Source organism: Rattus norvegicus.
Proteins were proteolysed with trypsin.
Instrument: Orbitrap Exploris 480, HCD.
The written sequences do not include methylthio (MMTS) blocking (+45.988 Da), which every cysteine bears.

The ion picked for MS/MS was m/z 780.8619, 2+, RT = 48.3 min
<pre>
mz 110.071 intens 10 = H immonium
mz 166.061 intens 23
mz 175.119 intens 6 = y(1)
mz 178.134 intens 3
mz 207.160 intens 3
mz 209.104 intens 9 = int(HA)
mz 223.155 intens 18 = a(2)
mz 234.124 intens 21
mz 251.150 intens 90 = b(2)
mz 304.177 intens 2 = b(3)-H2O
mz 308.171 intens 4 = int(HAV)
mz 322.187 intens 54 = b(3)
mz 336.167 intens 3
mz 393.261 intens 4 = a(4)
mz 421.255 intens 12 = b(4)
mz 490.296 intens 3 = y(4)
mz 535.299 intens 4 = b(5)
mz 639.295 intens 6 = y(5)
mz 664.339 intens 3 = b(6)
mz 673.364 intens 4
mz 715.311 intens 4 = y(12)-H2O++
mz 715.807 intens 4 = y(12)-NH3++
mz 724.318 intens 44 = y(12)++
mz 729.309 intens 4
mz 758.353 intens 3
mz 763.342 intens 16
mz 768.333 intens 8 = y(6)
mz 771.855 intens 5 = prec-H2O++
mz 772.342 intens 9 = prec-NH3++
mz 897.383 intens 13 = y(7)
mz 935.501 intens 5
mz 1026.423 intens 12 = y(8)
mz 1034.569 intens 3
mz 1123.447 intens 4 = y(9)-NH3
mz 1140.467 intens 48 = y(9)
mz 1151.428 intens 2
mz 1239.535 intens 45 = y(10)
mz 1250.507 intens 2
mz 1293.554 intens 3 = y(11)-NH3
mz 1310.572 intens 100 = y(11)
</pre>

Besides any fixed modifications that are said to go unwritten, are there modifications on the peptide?
Nope.

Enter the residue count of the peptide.
Length: 13 residues.

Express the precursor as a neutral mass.
The m/z less the proton mass (1.00728), all multiplied by 2, is 1559.709 Da.

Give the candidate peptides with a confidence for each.
LHAVNEEECTTLR
Confidence: 99%

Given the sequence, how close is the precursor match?
m/z calculated: 780.8609. Resulting error: +1.3 ppm.

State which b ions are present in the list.
b2, b3, b4, b5 and b6.